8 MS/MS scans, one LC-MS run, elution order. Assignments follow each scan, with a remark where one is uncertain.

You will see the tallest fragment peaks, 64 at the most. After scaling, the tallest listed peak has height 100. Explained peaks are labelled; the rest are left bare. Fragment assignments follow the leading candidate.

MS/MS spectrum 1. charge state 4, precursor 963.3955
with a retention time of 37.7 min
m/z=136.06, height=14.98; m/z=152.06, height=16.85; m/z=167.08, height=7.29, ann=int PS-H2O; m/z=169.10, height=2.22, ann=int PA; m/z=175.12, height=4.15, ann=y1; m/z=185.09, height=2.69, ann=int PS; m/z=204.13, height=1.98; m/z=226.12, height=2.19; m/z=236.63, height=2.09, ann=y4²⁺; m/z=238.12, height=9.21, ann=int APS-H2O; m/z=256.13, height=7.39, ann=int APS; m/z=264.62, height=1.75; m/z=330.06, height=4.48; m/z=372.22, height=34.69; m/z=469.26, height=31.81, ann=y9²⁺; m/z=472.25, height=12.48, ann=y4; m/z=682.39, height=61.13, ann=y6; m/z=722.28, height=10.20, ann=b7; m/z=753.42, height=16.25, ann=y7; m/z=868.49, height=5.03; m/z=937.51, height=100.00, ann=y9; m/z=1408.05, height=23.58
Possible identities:
1. GDNPNSHPEPAPSC(+57.02)EREPS(+79.97)GDENC(+57.02)AEPSAPLPAER - 0.30
2. GDNPNSHPEPAPS(+79.97)C(+57.02)EREPSGDENC(+57.02)AEPSAPLPAER - 0.30
The peaks do not settle the modification site.
Neutral mass: 3849.553 Da

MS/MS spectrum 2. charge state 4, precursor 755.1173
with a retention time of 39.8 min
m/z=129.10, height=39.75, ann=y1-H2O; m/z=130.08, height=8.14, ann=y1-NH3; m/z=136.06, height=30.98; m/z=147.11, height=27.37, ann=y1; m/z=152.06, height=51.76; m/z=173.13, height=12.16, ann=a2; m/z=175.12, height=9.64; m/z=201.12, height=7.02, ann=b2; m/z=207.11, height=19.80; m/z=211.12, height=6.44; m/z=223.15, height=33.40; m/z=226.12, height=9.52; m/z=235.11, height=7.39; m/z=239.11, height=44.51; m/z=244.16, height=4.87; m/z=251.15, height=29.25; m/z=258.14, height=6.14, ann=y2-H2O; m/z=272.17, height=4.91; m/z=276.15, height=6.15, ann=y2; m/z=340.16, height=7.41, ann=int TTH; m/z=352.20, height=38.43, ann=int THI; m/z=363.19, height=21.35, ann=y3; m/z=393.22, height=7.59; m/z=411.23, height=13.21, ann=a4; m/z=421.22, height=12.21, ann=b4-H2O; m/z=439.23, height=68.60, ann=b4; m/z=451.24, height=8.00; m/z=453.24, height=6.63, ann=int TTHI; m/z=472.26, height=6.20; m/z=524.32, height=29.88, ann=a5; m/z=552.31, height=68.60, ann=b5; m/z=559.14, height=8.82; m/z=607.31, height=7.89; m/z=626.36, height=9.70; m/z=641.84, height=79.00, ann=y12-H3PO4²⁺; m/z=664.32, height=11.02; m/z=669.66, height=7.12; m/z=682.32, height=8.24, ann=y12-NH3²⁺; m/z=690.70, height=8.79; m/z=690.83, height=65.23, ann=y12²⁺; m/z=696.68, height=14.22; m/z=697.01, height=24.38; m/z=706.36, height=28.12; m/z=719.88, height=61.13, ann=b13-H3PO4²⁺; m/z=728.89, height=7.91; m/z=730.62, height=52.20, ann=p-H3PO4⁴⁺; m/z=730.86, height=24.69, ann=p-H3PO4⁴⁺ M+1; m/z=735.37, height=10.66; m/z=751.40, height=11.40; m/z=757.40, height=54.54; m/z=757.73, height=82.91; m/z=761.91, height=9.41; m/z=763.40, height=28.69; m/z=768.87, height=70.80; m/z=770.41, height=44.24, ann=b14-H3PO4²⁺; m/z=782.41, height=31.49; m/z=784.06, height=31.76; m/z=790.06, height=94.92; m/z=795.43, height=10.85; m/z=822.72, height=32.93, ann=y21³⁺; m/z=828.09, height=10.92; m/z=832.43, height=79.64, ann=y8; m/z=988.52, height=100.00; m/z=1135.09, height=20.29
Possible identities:
1. VTTHIPQT(+79.97)PVRPETPNRT(+79.97)PSATLSEK - 0.75
2. VTTHIPQTPVRPET(+79.97)PNRT(+79.97)PSATLSEK - 0.10
The peaks do not settle the modification site.
Neutral mass: 3016.440 Da

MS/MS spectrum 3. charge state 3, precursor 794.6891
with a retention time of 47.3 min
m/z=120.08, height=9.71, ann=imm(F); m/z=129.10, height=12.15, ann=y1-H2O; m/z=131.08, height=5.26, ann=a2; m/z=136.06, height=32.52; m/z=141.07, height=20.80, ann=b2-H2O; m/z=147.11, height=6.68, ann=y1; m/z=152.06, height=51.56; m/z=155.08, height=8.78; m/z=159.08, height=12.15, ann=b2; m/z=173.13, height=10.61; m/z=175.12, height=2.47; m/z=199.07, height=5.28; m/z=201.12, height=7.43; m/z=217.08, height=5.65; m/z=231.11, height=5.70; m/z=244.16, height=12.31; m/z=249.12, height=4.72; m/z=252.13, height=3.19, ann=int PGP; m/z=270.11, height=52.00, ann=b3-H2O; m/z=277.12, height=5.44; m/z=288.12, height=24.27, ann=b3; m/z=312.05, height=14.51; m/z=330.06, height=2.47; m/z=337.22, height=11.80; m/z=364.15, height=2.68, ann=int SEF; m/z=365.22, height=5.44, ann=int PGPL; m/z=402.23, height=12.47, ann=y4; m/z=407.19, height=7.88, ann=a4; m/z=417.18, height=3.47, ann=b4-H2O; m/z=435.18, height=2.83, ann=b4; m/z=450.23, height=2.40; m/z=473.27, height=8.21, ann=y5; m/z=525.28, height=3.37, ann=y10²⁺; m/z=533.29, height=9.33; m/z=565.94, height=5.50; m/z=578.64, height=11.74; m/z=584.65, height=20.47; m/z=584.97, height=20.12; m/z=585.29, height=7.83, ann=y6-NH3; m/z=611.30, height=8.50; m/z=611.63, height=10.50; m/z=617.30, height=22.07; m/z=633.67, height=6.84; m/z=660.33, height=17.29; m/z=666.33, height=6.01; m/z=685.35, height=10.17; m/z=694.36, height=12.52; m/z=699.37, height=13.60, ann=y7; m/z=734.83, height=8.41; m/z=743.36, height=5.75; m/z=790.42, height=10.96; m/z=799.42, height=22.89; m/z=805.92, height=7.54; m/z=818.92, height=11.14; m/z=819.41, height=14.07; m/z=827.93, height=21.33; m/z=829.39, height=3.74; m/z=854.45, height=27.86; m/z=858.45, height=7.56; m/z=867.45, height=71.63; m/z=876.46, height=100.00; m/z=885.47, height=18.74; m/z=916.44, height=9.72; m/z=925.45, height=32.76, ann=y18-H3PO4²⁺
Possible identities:
1. ASEFPGPLS(+79.97)VTS(+79.97)HGRPEAPGTK - 0.35
2. ASEFPGPLSVT(+79.97)S(+79.97)HGRPEAPGTK - 0.35
3. ASEFPGPLS(+79.97)VT(+79.97)SHGRPEAPGTK - 0.20
The peaks do not settle the modification site.
Neutral mass: 2381.045 Da

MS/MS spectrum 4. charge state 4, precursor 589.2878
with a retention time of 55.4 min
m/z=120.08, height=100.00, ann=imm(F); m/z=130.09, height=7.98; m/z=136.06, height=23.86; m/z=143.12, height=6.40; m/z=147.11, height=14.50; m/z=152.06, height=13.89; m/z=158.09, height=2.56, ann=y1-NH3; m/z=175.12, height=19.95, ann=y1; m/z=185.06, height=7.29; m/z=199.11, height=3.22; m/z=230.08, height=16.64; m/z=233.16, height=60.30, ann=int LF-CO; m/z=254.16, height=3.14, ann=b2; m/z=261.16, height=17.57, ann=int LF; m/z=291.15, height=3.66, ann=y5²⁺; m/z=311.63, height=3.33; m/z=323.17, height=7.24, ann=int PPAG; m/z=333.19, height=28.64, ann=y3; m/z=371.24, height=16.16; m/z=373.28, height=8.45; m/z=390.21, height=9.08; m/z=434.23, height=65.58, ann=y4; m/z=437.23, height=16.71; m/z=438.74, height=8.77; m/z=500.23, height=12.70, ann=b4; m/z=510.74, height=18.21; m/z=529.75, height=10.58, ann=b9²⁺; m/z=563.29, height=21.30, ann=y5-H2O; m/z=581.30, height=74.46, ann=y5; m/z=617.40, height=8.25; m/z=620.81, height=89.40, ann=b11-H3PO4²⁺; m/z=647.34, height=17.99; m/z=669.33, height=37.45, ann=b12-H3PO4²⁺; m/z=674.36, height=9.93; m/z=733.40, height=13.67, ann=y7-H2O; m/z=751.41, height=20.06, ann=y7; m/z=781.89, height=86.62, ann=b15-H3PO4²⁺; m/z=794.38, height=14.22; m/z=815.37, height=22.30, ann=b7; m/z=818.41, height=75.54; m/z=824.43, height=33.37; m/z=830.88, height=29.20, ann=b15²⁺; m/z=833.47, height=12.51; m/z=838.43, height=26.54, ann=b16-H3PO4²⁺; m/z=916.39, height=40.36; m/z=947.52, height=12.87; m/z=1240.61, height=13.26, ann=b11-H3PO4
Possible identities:
1. RPMDSLDSRLS(+79.97)PPAGLFTSAR - 0.90
2. RPMDSLDS(+79.97)RLSPPAGLFTSAR - 0.05
The peaks do not settle the modification site.
Monoisotopic mass: 2353.1250 Da
Intensity explained: 66%
Neutral mass: 2353.122 Da

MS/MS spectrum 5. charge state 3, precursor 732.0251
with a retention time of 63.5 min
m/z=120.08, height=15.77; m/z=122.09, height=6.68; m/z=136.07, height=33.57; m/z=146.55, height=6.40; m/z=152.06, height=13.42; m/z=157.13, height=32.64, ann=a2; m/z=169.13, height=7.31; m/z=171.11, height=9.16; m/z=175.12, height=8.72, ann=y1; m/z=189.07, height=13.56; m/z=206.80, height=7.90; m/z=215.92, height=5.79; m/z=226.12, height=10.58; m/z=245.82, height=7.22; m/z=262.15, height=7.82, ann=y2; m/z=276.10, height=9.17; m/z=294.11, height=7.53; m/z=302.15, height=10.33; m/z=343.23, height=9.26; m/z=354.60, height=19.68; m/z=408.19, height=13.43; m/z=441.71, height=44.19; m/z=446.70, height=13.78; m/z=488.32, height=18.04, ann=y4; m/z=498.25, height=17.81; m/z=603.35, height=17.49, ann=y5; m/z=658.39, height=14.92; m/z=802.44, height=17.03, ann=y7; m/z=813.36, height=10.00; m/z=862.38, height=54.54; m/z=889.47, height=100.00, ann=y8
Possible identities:
1. AIPTESITDS(+79.97)PISAQDLLSR - 0.65
2. AIPTES(+79.97)ITDSPISAQDLLSR - 0.10
3. AIPTESIT(+79.97)DSPISAQDLLSR - 0.05
4. AIPT(+79.97)ESITDSPISAQDLLSR - 0.05
The peaks do not settle the modification site.
Neutral mass: 2193.053 Da

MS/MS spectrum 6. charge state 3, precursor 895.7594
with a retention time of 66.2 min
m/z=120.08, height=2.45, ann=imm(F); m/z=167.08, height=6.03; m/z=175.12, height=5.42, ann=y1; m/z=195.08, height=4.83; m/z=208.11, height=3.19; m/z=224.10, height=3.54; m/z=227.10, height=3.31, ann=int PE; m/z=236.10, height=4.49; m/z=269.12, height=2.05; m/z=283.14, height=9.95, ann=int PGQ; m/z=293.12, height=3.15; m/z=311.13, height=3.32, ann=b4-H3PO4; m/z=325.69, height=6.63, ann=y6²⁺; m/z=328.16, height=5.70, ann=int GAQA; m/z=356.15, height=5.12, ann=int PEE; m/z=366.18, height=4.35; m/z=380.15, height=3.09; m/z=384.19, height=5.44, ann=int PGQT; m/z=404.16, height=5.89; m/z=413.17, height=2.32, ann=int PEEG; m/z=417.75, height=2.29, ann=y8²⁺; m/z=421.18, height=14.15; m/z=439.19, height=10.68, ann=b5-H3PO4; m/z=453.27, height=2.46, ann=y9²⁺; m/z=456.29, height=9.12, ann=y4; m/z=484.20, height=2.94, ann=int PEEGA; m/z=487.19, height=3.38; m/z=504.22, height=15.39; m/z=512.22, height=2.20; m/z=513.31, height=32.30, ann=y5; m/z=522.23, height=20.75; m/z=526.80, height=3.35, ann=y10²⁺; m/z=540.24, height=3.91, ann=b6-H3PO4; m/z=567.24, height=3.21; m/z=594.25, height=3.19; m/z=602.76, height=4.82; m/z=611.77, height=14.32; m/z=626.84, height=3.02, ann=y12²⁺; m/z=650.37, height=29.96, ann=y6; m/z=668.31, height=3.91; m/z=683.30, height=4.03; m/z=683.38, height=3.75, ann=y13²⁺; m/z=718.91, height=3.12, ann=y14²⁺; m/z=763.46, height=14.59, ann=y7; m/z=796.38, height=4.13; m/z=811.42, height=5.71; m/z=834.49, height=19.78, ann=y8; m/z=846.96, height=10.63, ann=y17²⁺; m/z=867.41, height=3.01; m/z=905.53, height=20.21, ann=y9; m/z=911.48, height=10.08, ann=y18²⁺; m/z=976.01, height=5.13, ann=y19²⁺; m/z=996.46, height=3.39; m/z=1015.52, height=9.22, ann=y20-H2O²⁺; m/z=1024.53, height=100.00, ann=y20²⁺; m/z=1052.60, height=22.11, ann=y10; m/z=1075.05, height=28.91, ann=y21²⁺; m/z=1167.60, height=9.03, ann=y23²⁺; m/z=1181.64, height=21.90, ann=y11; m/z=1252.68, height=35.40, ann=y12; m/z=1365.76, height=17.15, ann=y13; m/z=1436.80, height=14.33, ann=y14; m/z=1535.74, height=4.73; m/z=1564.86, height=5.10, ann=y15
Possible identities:
1. SS(+79.97)PGQTPEEGAQALAEFAALHGPALR - 0.90
2. S(+79.97)SPGQTPEEGAQALAEFAALHGPALR - 0.10
The peaks do not settle the modification site.
Monoisotopic mass: 2684.2596 Da
Intensity explained: 77%
Neutral mass: 2684.256 Da

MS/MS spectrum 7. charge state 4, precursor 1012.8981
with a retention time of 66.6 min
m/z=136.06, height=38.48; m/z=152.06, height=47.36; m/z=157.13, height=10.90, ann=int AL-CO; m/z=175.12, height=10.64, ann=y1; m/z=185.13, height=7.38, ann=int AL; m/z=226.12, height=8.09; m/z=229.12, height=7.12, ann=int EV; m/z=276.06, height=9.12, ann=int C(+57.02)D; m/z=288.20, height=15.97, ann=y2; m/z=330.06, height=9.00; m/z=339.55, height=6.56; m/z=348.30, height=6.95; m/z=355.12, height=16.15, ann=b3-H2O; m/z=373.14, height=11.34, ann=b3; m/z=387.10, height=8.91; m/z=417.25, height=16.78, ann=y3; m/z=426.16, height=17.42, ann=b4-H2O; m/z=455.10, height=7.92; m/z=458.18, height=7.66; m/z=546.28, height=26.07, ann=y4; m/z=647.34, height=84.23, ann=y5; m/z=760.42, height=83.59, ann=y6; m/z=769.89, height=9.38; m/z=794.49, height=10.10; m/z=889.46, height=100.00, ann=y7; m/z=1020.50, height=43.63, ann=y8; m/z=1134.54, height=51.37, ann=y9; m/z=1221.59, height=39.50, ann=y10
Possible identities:
1. EDQALS(+79.97)KEEEMETES(+79.97)DAEVEC(+57.02)DLSNMEITEELR - 0.45
2. EDQALS(+79.97)KEEEMET(+79.97)ESDAEVEC(+57.02)DLSNMEITEELR - 0.25
3. EDQALSKEEEMET(+79.97)ES(+79.97)DAEVEC(+57.02)DLSNMEITEELR - 0.15
The peaks do not settle the modification site.
Neutral mass: 4047.563 Da

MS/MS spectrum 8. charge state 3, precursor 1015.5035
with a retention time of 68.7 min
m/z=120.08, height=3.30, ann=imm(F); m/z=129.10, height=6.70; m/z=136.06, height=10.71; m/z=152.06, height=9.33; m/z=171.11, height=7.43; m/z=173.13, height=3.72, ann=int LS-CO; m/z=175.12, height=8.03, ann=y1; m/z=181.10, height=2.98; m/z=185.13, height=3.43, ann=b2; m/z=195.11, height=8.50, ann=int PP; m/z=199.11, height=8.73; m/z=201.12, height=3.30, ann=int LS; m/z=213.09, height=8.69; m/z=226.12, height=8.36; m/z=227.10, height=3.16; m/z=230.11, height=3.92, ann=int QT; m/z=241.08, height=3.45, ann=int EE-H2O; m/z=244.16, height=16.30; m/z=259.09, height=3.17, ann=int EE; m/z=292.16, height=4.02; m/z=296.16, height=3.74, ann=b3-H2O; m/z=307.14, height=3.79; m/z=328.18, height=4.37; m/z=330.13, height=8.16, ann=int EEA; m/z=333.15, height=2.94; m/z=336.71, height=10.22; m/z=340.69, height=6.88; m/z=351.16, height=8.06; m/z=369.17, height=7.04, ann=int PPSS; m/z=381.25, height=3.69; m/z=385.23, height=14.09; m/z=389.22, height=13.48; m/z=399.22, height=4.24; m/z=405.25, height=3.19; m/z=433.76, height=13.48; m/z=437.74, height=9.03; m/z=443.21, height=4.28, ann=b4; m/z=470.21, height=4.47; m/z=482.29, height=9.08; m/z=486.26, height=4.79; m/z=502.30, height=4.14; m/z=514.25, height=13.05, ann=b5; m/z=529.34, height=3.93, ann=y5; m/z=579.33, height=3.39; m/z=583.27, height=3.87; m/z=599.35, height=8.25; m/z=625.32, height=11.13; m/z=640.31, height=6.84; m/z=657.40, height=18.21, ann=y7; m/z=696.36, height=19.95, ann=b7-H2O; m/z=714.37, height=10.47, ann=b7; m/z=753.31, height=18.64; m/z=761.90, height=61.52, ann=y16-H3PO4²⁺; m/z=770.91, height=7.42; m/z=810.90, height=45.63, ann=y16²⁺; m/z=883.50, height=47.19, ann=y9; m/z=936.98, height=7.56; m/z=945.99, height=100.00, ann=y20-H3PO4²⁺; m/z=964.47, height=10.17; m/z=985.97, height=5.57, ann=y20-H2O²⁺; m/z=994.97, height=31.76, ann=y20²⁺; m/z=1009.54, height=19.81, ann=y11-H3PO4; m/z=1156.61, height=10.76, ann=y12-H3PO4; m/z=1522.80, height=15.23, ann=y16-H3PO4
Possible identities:
1. ALEEALSIQTPPSSPPTAFGS(+79.97)PEGAGALLR - 0.90
Monoisotopic mass: 3043.4903 Da
Intensity explained: 62%
Neutral mass: 3043.489 Da

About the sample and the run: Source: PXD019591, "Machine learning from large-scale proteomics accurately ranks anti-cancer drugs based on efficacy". Species of origin: Homo sapiens. Recorded for this sample: material: cancer cell line. The proteins were cleaved with trypsin. For these measurements the instrument was Q Exactive Plus.